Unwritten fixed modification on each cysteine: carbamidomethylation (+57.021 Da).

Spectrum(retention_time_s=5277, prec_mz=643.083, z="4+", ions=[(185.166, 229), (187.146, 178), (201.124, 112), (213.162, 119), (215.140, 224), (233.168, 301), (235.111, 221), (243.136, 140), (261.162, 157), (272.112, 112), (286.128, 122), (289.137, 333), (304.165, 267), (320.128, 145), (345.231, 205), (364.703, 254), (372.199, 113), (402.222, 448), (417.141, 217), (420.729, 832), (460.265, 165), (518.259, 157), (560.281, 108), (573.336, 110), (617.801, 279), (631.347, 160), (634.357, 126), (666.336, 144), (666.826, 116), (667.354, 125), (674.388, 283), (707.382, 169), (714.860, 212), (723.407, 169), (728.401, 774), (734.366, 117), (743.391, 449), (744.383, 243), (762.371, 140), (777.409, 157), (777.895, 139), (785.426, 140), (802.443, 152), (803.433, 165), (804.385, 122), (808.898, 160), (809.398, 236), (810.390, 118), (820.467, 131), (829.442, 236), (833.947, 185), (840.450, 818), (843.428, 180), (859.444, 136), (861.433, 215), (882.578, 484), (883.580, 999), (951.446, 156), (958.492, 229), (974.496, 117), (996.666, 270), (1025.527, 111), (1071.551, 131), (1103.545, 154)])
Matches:
- QRAIQWGEDGRPFHYLFYTGK [0.85]
Modified residues: none
Elemental formula: C120H169N33O31
Explained intensity: 23%
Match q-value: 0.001
Species: Homo sapiens
Observed mass: 2568.303 Da
Stretches of unproven order: Q1-R2, A3-G7, E8-D9, G10-H14, L16-K21
Annotated peaks: 728.401 -> y6, 364.703 -> y6++, 743.391 -> y12++, 762.371 -> y19+++, 840.450 -> b7, 420.729 -> b7++, 560.281 -> b14+++

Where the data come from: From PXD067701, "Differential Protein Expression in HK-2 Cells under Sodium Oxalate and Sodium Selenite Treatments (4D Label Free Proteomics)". The biological source of the sample is Homo sapiens. Protease used: trypsin. The instrument was Q Exactive, and the fragmentation method was HCD.